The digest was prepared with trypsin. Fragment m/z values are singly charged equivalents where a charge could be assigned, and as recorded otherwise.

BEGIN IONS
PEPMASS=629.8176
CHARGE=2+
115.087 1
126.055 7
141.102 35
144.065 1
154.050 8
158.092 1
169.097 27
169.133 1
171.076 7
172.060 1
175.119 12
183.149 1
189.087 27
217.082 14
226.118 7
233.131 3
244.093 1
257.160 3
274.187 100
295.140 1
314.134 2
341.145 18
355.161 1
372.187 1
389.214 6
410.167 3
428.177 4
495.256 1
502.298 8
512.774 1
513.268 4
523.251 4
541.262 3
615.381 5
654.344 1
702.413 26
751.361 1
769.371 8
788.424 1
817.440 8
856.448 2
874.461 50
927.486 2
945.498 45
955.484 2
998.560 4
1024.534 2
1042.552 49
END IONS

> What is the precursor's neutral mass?
1257.621 Da = 2 × (m/z − 1.00728).

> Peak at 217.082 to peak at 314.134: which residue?
The residue matching the gap of 97.052 is proline (P), residue mass 97.053.

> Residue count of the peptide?
12 residues in total.

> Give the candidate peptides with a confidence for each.
1. SEPAGDSIIDVR [firm]

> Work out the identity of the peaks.
y2+: 274.187
y8+: 874.461
y10+: 1042.552
y9+: 945.498
PA-CO internal: 141.102
a2+: 189.087
PA internal: 169.097
y6+: 702.413
PAGD internal: 341.145
b2+: 217.082
y1+: 175.119
y7+: 817.440
y4+: 502.298
PAG internal: 226.118
y3+: 389.214
y5+: 615.381
PAGDS internal: 428.177
y10-NH3++: 513.268
y2-NH3+: 257.160
PAGDSI internal: 541.262
y8-H2O+: 856.448
y9-H2O+: 927.486
y10-H2O+: 1024.534
b3+: 314.134
y1-NH3+: 158.092
EPAG internal: 355.161
AGD internal: 244.093
y10-H2O++: 512.774
y3-NH3+: 372.187

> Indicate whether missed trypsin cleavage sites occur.
Zero missed sites.

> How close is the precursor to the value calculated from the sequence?
Theoretical m/z = 629.8173, thus error = +0.4 ppm.